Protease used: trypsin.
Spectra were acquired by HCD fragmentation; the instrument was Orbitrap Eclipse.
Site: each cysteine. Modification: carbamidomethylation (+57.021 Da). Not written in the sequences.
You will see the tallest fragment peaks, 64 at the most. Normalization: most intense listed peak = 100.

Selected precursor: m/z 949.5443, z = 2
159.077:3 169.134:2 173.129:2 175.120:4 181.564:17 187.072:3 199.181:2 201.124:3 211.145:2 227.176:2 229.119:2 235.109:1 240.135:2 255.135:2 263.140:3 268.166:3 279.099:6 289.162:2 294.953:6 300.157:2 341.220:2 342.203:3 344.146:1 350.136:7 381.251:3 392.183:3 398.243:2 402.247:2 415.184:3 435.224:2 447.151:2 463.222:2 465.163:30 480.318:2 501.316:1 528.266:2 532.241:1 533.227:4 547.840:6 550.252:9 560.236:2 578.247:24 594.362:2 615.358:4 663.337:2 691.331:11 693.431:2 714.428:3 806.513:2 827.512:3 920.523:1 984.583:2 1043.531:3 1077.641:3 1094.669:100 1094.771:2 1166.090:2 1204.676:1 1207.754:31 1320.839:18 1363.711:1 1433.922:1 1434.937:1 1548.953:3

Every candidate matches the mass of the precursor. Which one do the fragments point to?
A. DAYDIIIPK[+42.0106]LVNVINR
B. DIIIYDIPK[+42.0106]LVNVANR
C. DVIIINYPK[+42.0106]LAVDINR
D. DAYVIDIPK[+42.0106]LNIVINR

Choice A (DAYDIIIPK[+42.0106]LVNVINR).

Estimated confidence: 0.99
Explained peaks: 159.077: a2, 175.120: y1, 187.072: b2, 199.181: internal-II-CO, 201.124: internal-DI-CO, 211.145: internal-IP, 227.176: internal-II, 229.119: internal-DI, 235.109: internal-AY, 268.166: internal-PK[+42.0106], 279.099: internal-YD, 289.162: y2, 342.203: internal-DII, 350.136: b3, 381.251: internal-IPK[+42.0106], 392.183: internal-YDI, 402.247: y3, 447.151: b4-H2O, 463.222: internal-AYDI, 465.163: b4, 480.318: internal-PK[+42.0106]LV, 501.316: y4, 547.840: y9^2, 550.252: a5, 560.236: b5-H2O, 578.247: b5, 594.362: internal-PK[+42.0106]LVN, 615.358: y5, 663.337: a6, 691.331: b6, 693.431: internal-PK[+42.0106]LVNV, 714.428: y6, 827.512: y7, 1077.641: y9-NH3, 1094.669: y9, 1207.754: y10, 1320.839: y11, 1433.922: y12, 1434.937: y12+i, 1548.953: y13